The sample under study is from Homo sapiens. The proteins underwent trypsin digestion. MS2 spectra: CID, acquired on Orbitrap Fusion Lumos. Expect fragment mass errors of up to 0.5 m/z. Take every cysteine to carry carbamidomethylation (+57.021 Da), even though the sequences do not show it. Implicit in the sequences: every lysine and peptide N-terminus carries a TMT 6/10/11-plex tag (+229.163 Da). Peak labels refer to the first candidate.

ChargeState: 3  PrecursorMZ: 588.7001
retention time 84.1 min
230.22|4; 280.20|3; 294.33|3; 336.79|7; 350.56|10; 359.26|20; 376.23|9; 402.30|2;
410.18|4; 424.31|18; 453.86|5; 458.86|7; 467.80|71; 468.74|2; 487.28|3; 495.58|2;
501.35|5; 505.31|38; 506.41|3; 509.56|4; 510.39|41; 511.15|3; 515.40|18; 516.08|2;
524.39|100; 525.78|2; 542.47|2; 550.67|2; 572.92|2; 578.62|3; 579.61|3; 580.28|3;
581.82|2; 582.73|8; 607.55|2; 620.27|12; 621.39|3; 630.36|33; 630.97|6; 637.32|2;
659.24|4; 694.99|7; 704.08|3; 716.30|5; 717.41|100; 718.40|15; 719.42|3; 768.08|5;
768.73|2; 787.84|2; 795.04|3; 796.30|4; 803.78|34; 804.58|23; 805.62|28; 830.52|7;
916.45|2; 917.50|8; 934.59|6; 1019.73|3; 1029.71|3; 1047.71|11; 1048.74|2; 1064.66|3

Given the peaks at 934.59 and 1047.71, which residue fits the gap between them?
gap=113.12; residue=leucine or isoleucine (L/I); residue mass=113.08

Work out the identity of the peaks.
294.33 → b(1)++
359.26 → y(4)++ or y(1)-NH3+
376.23 → y(1)+
424.31 → b(3)++
467.80 → b(4)++
487.28 → y(2)-H2O+
505.31 → y(2)+
506.41 → y(2)+ iso1
515.40 → b(5)-H2O++
524.39 → b(5)++
620.27 → y(3)+
630.36 → b(7)++
694.99 → b(8)++
717.41 → y(4)+
718.40 → y(4)+ iso1
917.50 → y(6)+
934.59 → b(4)+
1029.71 → b(5)-H2O+
1047.71 → b(5)+
1048.74 → b(5)+ iso1
1064.66 → y(7)+

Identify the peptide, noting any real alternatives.
KIFSIPDEK 99%

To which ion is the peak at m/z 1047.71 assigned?
The signal at m/z 1047.71 corresponds to b(5)+, namely the first 5 residues (KIFSI), charge 1+.

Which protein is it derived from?
Ubiquitin carboxyl-terminal hydrolase 15 (USP15, Q9Y4E8), residues 167 to 175.

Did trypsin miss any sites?
After K1; 1 in total.